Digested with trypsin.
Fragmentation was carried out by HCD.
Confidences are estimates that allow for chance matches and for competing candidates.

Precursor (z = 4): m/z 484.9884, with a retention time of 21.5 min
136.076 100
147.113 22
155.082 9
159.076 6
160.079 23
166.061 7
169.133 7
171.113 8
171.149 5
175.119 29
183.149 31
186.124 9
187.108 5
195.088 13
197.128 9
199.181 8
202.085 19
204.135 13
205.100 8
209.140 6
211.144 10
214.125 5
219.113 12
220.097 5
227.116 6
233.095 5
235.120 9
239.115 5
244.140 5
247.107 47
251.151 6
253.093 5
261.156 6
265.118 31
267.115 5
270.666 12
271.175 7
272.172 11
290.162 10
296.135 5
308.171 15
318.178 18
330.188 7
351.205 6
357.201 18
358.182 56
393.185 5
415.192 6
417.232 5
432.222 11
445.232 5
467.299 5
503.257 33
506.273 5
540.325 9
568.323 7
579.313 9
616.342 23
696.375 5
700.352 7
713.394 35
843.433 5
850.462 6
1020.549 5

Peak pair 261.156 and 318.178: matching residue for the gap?
They sit 57.022 apart, and that matches glycine (G) (residue mass 57.021).

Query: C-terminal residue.
K, lysine.

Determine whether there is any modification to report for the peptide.
Negative.

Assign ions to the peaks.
{"Y immonium": 136.076, "y1": 147.113, "GP internal": 155.082, "TG internal": 159.076, "GI internal": 171.113, "PL-CO internal": 183.149, "y2-H2O": 186.124, "y2-NH3": 187.108, "HG internal": 195.088, "y2": 204.135, "MT-CO internal": 205.100, "PL internal": 211.144, "MT internal": 233.095, "HP internal": 235.120, "TH internal": 239.115, "IH internal": 251.151, "y3": 261.156, "a2": 265.118, "THG internal": 296.135, "HGI internal": 308.171, "y4": 318.178, "y8^2": 357.201, "GPTH internal": 393.185, "y5-NH3": 415.192, "y5": 432.222, "HGIH internal": 445.232, "y6": 503.257, "PTHGI internal": 506.273, "y12^2": 579.313, "y7": 616.342, "y8-NH3": 696.375, "y8": 713.394, "y9": 850.462}

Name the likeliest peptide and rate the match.
1. EYMTGPTHGIHPLANGGGK, probability 0.99

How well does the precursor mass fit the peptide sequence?
The mass error is -0.8 ppm, as the calculated m/z is 484.9888.

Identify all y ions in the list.
y1, y2, y3, y4, y5, y6, y7, y8, y9 and y12.